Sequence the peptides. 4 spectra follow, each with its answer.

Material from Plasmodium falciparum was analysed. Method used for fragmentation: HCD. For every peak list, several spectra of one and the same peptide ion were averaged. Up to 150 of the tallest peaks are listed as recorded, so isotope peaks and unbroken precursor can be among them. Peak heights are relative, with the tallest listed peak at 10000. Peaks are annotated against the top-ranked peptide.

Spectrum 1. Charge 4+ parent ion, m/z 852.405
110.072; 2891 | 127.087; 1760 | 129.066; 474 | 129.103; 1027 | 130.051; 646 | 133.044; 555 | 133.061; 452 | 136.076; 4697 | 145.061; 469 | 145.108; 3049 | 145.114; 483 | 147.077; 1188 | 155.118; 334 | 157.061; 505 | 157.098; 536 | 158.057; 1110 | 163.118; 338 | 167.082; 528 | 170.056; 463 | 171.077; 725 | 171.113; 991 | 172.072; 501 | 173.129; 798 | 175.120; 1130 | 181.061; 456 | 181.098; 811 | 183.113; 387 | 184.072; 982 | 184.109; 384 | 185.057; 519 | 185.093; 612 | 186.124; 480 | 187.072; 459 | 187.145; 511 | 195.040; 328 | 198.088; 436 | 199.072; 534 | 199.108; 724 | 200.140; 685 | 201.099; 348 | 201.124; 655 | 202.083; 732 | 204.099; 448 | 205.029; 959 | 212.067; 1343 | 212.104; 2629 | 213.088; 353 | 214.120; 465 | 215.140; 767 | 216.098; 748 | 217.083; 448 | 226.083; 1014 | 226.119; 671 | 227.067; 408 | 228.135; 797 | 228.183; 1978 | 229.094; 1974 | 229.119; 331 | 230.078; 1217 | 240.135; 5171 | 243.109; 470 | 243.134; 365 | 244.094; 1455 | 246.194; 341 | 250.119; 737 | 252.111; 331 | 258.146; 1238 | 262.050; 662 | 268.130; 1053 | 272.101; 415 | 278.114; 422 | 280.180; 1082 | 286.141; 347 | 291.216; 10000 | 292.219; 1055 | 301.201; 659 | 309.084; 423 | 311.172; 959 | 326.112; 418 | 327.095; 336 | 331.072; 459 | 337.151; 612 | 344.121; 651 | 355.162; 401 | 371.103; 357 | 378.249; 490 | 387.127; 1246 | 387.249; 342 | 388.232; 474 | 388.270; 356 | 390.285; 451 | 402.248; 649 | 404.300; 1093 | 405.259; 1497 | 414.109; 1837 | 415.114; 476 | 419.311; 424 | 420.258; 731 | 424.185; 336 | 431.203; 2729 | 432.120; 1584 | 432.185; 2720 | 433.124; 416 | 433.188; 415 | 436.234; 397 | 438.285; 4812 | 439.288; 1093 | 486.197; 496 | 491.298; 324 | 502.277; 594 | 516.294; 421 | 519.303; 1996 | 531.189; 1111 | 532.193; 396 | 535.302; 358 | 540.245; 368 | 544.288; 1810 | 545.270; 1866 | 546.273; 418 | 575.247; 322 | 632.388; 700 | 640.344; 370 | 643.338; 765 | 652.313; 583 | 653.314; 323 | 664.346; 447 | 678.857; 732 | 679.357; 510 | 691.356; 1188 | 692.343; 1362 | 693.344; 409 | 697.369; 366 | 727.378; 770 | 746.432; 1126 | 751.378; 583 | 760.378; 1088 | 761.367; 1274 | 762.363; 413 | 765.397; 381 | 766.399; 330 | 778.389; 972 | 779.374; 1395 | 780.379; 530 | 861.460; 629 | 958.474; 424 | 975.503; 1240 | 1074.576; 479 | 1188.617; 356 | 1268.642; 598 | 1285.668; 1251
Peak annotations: 291.216 is y1 +K(+144.10), 438.285 is y2 +F, 640.344 is y4 +SD, 727.378 is y5 +S, 678.857 is y9 2+, 431.203 is b3 +(+144.10)-GND, 544.288 is b4 +L, 691.356 is b5 +F, 778.389 is b6 +S, 535.302 is y3-H2O, 760.378 is b6-H2O, 761.367 is b6-NH3, 958.474 is b8-H2O, 516.294 is a4, 268.130 is SPT-H2O internal, 286.141 is SPT internal, 344.121 is NND internal, 145.108 is tag ion, 292.219 is y1 iso1, 439.288 is y2 iso1, 679.357 is y9 2+ iso1, 762.363 is b6-NH3 iso1
Potential peptides:
  (+144.10)-GNDLFSPTSSSIENNNNDNNK(+144.10)ESSDFK(+144.10) [probable, 90%]

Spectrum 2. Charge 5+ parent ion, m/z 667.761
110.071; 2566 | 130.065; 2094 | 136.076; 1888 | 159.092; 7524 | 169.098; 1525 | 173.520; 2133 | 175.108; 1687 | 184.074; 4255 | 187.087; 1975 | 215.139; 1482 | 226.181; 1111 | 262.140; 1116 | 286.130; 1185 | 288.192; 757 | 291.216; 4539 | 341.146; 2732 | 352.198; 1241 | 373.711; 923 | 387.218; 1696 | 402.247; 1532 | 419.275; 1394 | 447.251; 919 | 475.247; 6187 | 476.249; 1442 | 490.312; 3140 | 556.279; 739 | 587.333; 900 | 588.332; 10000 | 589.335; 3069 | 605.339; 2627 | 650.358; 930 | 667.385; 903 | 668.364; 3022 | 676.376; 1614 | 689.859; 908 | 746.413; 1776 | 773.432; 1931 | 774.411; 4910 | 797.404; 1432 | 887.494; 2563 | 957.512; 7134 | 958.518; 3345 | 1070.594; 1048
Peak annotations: 291.216 is y1 +K(+144.10), 419.275 is y2 +Q, 490.312 is y3 +A, 605.339 is y4 +D, 676.376 is y5 +A, 773.432 is y6 +P, 387.218 is y6 2+, 957.512 is y8 +PS, 1070.594 is y9 +L, 475.247 is b3 +(+144.10)-AMQ, 588.332 is b4 +L, 774.411 is b5 +W, 887.494 is b6 +L, 402.247 is y2-NH3, 587.333 is y4-H2O, 447.251 is a3, 746.413 is a5, 169.098 is PA internal, 215.139 is TL internal, 341.146 is PAGD internal, 352.198 is THL internal, 110.071 is Imm-H, 159.092 is Imm-W, 476.249 is b3 iso1, 589.335 is b4 iso1, 958.518 is y8 iso1
Potential peptides:
  (+144.10)-AMQLWLPAGDTLLEMIVTHLPSPADAQK(+144.10) [probable, 90%]

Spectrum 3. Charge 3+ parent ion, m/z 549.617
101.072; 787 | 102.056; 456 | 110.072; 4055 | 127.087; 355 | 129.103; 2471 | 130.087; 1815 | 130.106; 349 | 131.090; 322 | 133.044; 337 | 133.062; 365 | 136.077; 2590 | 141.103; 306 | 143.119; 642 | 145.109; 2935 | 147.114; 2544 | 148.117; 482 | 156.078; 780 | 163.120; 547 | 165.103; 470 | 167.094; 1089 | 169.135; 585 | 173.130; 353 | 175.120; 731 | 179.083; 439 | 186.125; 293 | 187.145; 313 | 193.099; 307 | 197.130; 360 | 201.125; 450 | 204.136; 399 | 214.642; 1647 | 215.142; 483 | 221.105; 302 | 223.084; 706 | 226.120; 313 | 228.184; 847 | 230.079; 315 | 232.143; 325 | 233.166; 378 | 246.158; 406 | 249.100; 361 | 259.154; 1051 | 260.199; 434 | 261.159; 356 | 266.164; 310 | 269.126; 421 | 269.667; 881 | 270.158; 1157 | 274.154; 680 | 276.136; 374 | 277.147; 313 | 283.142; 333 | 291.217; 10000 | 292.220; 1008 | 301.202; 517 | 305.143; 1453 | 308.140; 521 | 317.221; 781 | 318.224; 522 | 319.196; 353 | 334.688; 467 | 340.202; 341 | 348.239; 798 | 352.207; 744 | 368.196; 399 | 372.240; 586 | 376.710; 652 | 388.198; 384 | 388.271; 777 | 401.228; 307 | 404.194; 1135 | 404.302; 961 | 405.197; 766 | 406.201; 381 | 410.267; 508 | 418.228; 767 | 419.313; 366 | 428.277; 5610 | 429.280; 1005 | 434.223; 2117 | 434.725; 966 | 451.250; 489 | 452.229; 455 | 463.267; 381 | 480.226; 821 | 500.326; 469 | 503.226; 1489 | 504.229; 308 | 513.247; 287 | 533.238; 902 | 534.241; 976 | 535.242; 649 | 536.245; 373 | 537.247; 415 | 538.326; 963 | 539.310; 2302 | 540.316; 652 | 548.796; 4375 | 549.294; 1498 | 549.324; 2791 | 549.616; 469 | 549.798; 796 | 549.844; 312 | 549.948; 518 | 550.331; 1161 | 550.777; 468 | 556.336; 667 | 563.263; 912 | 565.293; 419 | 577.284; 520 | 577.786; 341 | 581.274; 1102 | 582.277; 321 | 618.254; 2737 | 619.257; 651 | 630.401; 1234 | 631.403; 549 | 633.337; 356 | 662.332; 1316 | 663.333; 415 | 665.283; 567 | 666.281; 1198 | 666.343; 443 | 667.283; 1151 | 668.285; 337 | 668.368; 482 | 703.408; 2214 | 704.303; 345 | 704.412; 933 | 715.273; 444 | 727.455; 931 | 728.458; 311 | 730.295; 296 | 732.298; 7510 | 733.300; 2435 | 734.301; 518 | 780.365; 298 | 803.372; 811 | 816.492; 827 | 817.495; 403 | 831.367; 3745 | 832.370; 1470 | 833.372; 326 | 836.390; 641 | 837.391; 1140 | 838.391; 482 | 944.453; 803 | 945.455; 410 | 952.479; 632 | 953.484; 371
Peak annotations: 291.217 is y1 +K(+144.10), 428.277 is y2 +H, 214.642 is y2 2+, 556.336 is y3 +Q, 703.408 is y4 +F, 352.207 is y4 2+, 816.492 is y5 +L, 274.154 is b1 +(+144.10)-E, 388.198 is b2 +N, 503.226 is b3 +D, 618.254 is b4 +D, 732.298 is b5 +N, 831.367 is b6 +V, 944.453 is b7 +L, 410.267 is y2-H2O, 538.326 is y3-H2O, 539.310 is y3-NH3, 270.158 is y3-NH3 2+, 715.273 is b5-NH3, 246.158 is a1, 704.303 is a5, 803.372 is a6, 549.616 is prec 3+, 230.079 is ND internal, 233.166 is LF-CO internal, 261.159 is LF internal, 276.136 is FQ internal, 101.072 is Imm-Q, 102.056 is Imm-E, 110.072 is Imm-H, 145.109 is tag ion, 215.142 is y2 2+ iso1, 292.220 is y1 iso1, 429.280 is y2 iso1, 504.229 is b3 iso1, 540.316 is y3-NH3 iso1, 549.948 is prec 3+ iso1, 619.257 is b4 iso1, 704.412 is y4 iso1, 733.300 is b5 iso1, 734.301 is b5 iso2, 817.495 is y5 iso1, 832.370 is b6 iso1, 833.372 is b6 iso2, 945.455 is b7 iso1
Potential peptides:
  (+144.10)-ENDDNVLFQHK(+144.10) [confident, 99%]

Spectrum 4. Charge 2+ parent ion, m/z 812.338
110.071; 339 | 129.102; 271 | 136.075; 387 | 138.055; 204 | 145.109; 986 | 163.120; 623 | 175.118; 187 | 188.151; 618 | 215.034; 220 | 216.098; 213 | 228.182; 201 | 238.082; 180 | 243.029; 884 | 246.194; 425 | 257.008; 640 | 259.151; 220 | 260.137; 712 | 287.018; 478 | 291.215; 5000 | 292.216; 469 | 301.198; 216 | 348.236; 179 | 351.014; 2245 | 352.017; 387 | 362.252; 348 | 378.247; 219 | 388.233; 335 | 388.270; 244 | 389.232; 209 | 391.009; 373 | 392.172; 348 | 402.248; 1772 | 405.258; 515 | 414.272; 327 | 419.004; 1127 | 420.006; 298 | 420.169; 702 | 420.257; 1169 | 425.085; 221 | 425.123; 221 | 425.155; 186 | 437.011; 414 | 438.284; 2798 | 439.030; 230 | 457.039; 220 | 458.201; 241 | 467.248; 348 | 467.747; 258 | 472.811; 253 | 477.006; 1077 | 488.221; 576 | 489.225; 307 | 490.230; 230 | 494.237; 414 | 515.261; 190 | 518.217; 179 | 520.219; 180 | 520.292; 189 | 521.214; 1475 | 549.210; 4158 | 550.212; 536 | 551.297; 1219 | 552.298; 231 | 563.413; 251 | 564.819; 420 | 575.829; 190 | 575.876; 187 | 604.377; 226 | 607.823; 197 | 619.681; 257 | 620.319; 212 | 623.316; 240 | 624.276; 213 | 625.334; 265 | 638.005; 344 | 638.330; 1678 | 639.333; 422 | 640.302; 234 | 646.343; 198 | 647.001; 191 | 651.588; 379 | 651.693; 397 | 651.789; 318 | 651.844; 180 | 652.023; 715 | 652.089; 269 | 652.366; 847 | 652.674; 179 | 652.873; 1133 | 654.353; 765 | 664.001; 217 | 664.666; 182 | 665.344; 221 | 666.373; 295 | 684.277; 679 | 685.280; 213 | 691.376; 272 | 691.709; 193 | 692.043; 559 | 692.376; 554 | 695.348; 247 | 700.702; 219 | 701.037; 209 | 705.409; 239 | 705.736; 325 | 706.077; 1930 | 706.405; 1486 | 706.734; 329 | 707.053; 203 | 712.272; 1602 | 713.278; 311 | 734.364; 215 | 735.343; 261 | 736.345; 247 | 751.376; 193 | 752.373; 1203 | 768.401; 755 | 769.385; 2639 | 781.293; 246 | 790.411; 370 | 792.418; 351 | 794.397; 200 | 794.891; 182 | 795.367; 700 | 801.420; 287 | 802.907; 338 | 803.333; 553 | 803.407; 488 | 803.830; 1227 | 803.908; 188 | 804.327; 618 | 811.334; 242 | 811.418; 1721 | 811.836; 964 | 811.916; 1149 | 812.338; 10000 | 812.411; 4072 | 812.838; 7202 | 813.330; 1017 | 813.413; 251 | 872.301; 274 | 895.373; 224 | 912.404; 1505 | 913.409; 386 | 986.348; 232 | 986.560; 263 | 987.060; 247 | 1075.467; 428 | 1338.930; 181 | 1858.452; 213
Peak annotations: 291.215 is y1 +K(+144.10), 420.257 is y2 +E, 551.297 is y3 +M, 638.330 is y4 +S, 752.373 is y5 +N, 912.404 is y6 +C(+57.02), 1075.467 is y7 +Y, 260.137 is b1 +(+144.10)-D, 420.169 is b2 +C(+57.02), 549.210 is b3 +E, 712.272 is b4 +Y, 872.301 is b5 +C(+57.02), 986.348 is b6 +N, 402.248 is y2-H2O, 620.319 is y4-H2O, 734.364 is y5-H2O, 735.343 is y5-NH3, 895.373 is y6-NH3, 392.172 is a2, 521.214 is a3, 684.277 is a4, 803.333 is prec-H2O 2+, 803.830 is prec-NH3 2+, 812.338 is prec 2+, 136.075 is Imm-Y, 145.109 is tag ion, 292.216 is y1 iso1, 550.212 is b3 iso1, 552.298 is y3 iso1, 639.333 is y4 iso1, 685.280 is a4 iso1, 713.278 is b4 iso1, 736.345 is y5-NH3 iso1, 804.327 is prec-NH3 2+ iso1, 812.838 is prec 2+ iso1, 813.330 is prec 2+ iso2, 913.409 is y6 iso1
Potential peptides:
  (+144.10)-DC(+57.02)EYC(+57.02)NSMEK(+144.10) [confident, 99%]